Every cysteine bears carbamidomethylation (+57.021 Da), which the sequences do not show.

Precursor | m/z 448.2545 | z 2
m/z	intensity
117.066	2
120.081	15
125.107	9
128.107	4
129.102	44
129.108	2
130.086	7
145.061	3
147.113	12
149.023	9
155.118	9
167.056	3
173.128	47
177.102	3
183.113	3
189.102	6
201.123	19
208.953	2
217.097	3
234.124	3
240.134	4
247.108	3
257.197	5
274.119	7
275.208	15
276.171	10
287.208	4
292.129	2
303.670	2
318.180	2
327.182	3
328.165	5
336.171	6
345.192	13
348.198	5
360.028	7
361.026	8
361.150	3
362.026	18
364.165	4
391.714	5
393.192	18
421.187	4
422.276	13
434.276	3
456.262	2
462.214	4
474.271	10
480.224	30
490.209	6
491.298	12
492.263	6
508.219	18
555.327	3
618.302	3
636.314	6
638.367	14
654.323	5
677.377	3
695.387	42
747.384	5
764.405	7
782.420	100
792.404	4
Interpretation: ILNS[+79.9663]LKK
P(correct): 0.99
Alternatives: -
Explained intensity: 38% | Cleavages seen: 4 of 6 | Protein match: Probable ATP-dependent RNA helicase DDX46 (DDX46, Q7L014) | Protein positions: 383-389 | Residues whose order the peaks leave open: L2-S4
Peak identities: [(129.102, "y1-H2O"), (130.086, "y1-NH3"), (147.113, "y1"), (257.197, "y2-H2O"), (275.208, "y2"), (391.714, "y6++"), (480.224, "a4"), (490.209, "b4-H2O"), (508.219, "b4"), (764.405, "y6-H2O"), (782.420, "y6")]

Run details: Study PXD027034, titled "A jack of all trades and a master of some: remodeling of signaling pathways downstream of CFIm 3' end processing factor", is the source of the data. Organism: Homo sapiens. Sample details: material: cultured cells (cell line). Instrument | Q Exactive HF.